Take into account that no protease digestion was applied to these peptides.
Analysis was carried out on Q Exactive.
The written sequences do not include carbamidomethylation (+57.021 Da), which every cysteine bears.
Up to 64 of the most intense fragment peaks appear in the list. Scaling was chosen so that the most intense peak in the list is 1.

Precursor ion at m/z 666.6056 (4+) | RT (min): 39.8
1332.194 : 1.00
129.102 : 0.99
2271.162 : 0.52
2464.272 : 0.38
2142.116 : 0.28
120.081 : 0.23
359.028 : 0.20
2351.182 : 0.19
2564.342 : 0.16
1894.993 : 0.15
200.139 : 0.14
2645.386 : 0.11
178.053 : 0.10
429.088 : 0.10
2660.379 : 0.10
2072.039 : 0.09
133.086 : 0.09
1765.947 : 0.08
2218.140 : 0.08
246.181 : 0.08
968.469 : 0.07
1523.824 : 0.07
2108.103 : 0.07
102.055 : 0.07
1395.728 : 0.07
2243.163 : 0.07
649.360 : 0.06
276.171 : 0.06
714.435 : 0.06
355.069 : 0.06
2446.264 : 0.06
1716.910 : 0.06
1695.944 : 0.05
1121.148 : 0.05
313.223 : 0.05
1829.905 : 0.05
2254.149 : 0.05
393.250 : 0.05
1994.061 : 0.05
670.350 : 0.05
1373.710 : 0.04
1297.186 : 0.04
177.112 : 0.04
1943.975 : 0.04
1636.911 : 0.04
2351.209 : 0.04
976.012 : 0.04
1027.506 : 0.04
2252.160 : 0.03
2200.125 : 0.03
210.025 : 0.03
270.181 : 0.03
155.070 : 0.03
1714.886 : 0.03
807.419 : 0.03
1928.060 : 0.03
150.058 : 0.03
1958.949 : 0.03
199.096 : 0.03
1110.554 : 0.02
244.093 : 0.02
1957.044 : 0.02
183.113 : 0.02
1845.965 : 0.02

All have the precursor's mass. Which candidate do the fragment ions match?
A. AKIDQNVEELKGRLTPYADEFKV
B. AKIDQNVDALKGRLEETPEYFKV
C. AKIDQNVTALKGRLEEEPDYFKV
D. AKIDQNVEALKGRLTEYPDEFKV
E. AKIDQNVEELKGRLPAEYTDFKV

AKIDQNVEELKGRLTPYADEFKV, choice A. Count the b and y ions that match: 19 for A, 11 for B, 11 for C, 13 for D and 16 for E.

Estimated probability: 0.99
Annotation:
102.055 imm E
120.081 imm F
183.113 b2-17
200.139 b2
244.093 int. DQ
246.181 y2
276.171 int. FK
313.223 b3
393.250 y3
670.350 b6
968.469 y8
1027.506 b9
1395.728 y12
1523.824 y13
1636.911 y14
1695.944 b15
1765.947 y15
1894.993 y16
1994.061 y17
2108.103 y18
2142.116 b19
2218.140 y19-18
2243.163 a20
2254.149 b20-17
2271.162 b20
2351.182 y20
2446.264 y21-18
2464.272 y21